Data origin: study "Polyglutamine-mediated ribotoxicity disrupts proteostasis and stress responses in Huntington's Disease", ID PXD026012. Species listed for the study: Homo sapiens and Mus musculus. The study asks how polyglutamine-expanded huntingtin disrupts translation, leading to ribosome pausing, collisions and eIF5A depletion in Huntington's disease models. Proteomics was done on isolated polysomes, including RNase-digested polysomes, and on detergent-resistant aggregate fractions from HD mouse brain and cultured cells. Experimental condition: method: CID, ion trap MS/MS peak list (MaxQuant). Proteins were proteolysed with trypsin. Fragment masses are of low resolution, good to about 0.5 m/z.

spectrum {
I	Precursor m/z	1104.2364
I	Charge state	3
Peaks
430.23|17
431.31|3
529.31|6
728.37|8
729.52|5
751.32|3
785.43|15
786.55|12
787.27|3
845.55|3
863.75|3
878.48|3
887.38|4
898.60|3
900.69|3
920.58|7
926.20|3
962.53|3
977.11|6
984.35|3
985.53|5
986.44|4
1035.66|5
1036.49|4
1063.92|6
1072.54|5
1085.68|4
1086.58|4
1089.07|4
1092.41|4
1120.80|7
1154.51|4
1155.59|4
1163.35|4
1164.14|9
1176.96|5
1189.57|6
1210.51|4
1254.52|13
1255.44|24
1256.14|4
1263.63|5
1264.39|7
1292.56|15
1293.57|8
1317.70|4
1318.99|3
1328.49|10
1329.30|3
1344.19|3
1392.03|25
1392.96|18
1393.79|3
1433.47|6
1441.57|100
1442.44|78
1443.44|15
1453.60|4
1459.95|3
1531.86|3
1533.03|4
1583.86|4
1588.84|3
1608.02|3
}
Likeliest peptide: (cam)-ASLDRPFTNLESAFYSIVGLSSLGAQVPDAK
Probability correct: 0.30
Alternatives: none found
Fragment assignments:
mz,ion
430.23,y4
431.31,y4 isotope
529.31,y5
728.37,y7
729.52,y7 isotope
785.43,y8
898.60,y9
1072.54,y11
1254.52,b23-H2O 2+
1255.44,b23-NH3 2+
1263.63,b23 2+
1292.56,b24 2+
1392.03,b26 2+
1441.57,b27 2+
1588.84,b14-H2O